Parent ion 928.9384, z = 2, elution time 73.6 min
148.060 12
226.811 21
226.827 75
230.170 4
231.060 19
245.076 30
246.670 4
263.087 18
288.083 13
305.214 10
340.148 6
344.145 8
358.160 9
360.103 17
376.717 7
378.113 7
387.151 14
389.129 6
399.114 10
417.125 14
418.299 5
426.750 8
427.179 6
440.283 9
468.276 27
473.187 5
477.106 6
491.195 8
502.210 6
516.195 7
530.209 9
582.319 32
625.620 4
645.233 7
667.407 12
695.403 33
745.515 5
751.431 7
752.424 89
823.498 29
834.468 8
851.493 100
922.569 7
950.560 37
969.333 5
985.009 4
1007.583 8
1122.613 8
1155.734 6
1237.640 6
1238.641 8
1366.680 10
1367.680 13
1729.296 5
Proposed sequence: [TMTpro]-YNLGVVGDDELDDE (prob. 99%)
Molecular formula: C73[13C]7H122N16[15N]2O32; Calculated monoisotopic mass: 1855.8648 Da; Precursor error: -1.4 ppm; Backbone bonds with an ion: 13 of 13; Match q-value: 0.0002; Protein's organism: Bdellovibrio bacteriovorus; Order taken from the database: none
Peak annotations:
ion	m/z
y1+	148.060
internal DD	231.060
y2-H2O+	245.076
y2+	263.087
internal GDD	288.083
intact tag	305.214
internal DEL-H2O	340.148
internal LDD	344.145
internal DEL	358.160
y3-H2O+	360.103
y3+	378.113
internal VGDD	387.151
internal GDDE	417.125
a1+	440.283
b1+	468.276
y4-H2O+	473.187
y4+	491.195
b2+	582.319
a3+	667.407
b3+	695.403
b4+	752.424
a5+	823.498
b5-NH3+	834.468
b5+	851.493
a6+	922.569
b6+	950.560
b7+	1007.583
b8+	1122.613
b9+	1237.640
b9+ M+1	1238.641
b10+	1366.680
b10+ M+1	1367.680

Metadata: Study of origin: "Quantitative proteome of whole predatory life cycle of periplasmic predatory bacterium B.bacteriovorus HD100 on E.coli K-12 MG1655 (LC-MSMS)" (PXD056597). Sample origin: Bdellovibrio bacteriovorus HD100. Experimental condition: strain: HD100 and K-12 MG1655; material: cell pellet; genotype: wild type; medium: Ca/HEPES buffer. Digested with trypsin. Recorded on Orbitrap Fusion Lumos.